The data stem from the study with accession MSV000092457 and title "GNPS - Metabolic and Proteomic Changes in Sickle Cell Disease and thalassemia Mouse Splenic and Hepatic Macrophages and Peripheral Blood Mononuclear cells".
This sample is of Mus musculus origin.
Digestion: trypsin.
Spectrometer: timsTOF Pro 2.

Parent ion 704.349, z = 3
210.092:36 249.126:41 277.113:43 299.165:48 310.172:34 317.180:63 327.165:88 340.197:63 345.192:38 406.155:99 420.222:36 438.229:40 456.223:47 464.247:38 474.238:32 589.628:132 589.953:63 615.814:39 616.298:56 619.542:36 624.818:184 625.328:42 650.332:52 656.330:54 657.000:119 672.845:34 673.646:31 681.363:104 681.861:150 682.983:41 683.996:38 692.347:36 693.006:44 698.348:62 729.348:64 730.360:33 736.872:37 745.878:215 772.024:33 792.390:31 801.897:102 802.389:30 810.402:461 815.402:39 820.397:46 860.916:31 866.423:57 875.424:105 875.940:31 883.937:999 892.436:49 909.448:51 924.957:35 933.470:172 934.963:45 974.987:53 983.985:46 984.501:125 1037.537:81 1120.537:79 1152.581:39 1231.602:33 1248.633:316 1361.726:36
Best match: GSTVFEELPNKAERDQYK [very strong]
Formula: C92H143N25O32; Monoisotopic mass: 2110.0331 Da; Share of listed intensity explained: 70%; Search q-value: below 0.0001; Protein: Lactotransferrin (Ltf, P08071); Protein positions: 229-246; Protein's organism: Mus musculus; Observed mass: 2110.025 Da; Order not fixed by the main ion series: G1-S2, P9-N10, A12-D15, Y17-K18
Peaks accounted for:
310.172 y2
438.229 y3
909.448 y7
1037.537 y8
1248.633 y10
624.818 y10 2+
1361.726 y11
681.363 y11 2+
745.878 y12 2+
810.402 y13 2+
883.937 y14 2+
933.470 y15 2+
983.985 y16 2+
656.330 y16 3+
420.222 y3-H2O
692.347 y5-NH3
820.397 y6-H2O
1231.602 y10-NH3
615.814 y10-H2O 2+
616.298 y10-NH3 2+
672.845 y11-NH3 2+
736.872 y12-H2O 2+
801.897 y13-NH3 2+
875.424 y14-NH3 2+
924.957 y15-NH3 2+
974.987 y16-H2O 2+
327.165 b4-H2O
474.238 b5-H2O
892.436 b16-H2O 2+
698.348 parent-H2O 3+
340.197 internal-PNK
681.861 y11 2+ isotope